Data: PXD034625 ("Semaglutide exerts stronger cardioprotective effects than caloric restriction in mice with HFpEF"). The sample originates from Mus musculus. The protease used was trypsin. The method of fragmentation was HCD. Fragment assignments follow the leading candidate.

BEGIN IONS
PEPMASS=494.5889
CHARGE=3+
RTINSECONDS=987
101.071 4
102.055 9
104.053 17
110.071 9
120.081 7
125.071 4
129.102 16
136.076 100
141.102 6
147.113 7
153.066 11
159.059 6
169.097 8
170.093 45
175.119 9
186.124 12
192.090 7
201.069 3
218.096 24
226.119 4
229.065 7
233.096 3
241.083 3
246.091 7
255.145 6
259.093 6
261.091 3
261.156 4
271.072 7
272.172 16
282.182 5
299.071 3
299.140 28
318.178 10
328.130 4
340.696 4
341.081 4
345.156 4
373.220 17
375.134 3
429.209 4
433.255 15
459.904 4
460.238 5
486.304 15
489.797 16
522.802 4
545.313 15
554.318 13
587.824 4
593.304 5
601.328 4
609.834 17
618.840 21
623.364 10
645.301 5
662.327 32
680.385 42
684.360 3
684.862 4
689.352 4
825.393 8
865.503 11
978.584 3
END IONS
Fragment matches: 102.055 = imm. E, 104.053 = imm. M, 110.071 = imm. H, 175.119 = y1, 218.096 = a2, 229.065 = b2-NH3, 233.096 = internal-ME-CO, 241.083 = internal-EE-H2O, 246.091 = b2, 255.145 = y2-NH3, 259.093 = internal-EE, 261.091 = internal-ME, 272.172 = y2, 340.696 = y6^2, 373.220 = y3, 375.134 = b3, 433.255 = y7^2, 486.304 = y4, 489.797 = y8^2, 545.313 = y9-H2O^2, 554.318 = y9^2, 609.834 = y10-H2O^2, 618.840 = y10^2, 623.364 = y5, 680.385 = y6, 684.360 = y11^2, 684.862 = y11^2 iso1, 865.503 = y7, 978.584 = y8
Proposed peptide: NMEELK(+57.02)GHLTPR [fairly high]
PTMs: carbamidomethylation on K6
Theoretical neutral mass: 1480.7456 Da
Precursor mass error: -0.5 ppm
Backbone bonds with an ion: 11 of 11
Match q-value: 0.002
Species: Mus musculus
Measured neutral mass: 1480.745 Da